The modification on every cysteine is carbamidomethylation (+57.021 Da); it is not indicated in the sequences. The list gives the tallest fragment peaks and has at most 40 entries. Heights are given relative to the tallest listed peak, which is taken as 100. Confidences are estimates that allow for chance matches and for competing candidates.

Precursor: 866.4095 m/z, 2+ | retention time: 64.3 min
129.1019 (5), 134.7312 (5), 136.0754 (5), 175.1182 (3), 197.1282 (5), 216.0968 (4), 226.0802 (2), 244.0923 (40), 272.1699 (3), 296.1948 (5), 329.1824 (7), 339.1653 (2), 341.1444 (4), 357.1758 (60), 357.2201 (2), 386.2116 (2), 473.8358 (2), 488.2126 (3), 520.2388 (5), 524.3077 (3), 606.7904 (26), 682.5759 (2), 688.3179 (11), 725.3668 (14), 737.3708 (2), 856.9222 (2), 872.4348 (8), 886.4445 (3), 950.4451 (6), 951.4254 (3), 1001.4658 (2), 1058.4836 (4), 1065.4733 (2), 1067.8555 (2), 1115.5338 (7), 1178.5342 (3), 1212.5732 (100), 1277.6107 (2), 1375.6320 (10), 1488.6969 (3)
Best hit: NELYPGGEFPNQNPR
Confidence: 0.99
Chemical formula: C76H110N22O25 | Theoretical neutral mass: 1730.8012 Da | Mass error: +1.8 ppm | Bonds covered: 9 of 14 | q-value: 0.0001 | Organism: Marchantia polymorpha | Order not fixed by the main ion series: N1-E2, P5-G7, P10-Q12
Peak assignments: 136.0754: Imm-Y, 175.1182: y1, 216.0968: a2, 226.0802: b2-H2O, 244.0923: b2, 272.1699: y2, 329.1824: a3, 339.1653: b3-H2O, 341.1444: internal PGGE, 357.1758: b3, 386.2116: y3, 488.2126: internal EFPN, 520.2388: b4, 606.7904: y11++, 688.3179: y12++, 725.3668: y6, 872.4348: y7, 1001.4658: y8, 1212.5732: y11, 1375.6320: y12

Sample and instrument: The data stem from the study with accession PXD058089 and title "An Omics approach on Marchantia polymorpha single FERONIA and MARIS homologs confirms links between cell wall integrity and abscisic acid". Taxonomy: Marchantia polymorpha. Recorded for this sample: run type: fraction series; material: thallus with rhizoids; pooled conditions: Tak-1, Tak-2, Mpfer-1, Mpmri-1; extract: strong cation exchange fractionation; fraction: SCX fraction 6. Protein cleavage by trypsin. The instrument in this experiment was Q Exactive Plus; ions were fragmented by HCD.